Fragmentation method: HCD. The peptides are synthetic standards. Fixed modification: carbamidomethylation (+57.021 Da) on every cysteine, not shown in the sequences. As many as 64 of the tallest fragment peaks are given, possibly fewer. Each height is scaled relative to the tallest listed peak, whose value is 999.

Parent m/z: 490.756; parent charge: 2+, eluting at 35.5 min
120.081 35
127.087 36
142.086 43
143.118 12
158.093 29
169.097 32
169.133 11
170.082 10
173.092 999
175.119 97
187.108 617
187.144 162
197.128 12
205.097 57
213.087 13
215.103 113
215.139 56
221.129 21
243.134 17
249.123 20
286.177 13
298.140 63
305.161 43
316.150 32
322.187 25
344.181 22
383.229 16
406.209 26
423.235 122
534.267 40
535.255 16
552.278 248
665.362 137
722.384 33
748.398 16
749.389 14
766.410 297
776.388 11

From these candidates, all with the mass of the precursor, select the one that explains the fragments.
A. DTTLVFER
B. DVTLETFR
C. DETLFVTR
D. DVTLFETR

Best fit: B
Matched b and y ions: 1 for A, 8 for B, 1 for C and 6 for D.

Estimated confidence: confident
Marked peaks: 120.081 = imm. F, 158.093 = y1-NH3, 175.119 = y1, 187.108 = a2, 187.144 = int(TL-CO), 197.128 = int(TL-H2O), 215.103 = b2, 215.139 = int(TL), 221.129 = int(TF-CO), 243.134 = int(LE), 249.123 = int(TF), 298.140 = b3-H2O, 305.161 = y2-NH3, 316.150 = b3, 322.187 = y2, 344.181 = int(TLE), 406.209 = y3-NH3, 423.235 = y3, 534.267 = y4-H2O, 535.255 = y4-NH3, 552.278 = y4, 665.362 = y5, 748.398 = y6-H2O, 749.389 = y6-NH3, 766.410 = y6